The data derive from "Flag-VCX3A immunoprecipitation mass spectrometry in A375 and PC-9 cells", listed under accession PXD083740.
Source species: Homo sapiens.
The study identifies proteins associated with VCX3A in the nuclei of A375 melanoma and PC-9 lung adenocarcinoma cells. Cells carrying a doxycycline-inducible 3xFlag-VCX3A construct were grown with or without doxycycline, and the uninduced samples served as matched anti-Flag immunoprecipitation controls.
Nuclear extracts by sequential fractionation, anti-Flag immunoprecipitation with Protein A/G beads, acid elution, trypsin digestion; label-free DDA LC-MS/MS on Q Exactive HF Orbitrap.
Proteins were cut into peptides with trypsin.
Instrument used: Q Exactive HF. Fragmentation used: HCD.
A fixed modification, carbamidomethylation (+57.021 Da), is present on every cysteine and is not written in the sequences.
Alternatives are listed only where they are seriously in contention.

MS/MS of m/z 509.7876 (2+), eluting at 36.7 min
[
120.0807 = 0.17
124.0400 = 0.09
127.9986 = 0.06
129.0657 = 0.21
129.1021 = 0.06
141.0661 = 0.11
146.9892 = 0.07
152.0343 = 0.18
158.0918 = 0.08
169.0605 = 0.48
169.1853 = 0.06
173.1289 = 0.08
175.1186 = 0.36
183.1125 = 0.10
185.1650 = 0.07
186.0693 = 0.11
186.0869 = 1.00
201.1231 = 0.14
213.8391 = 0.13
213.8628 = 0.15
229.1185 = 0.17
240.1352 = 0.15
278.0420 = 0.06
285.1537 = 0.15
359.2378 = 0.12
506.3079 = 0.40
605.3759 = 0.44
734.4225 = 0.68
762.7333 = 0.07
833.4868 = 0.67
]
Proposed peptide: GQVEVFALR [secure]
Elemental formula: C46H75N13O13
Precursor mass error: -0.1 ppm
Explained intensity: 73%
Bonds covered: 6 of 8
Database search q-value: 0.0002
From protein: Glutamate-rich WD repeat-containing protein 1 (GRWD1, Q9BQ67)
Residues: 173-181
Protein's organism: Homo sapiens
Precursor neutral mass: 1017.561 Da
Assigned peaks: y1 = 175.1186, y3 = 359.2378, y4 = 506.3079, y5 = 605.3759, y6 = 734.4225, y7 = 833.4868, b2 = 186.0869, b3 = 285.1537, b2-17 = 169.0605, a2 = 158.0918, internal VE-28 = 201.1231, internal VE = 229.1185, immonium F = 120.0807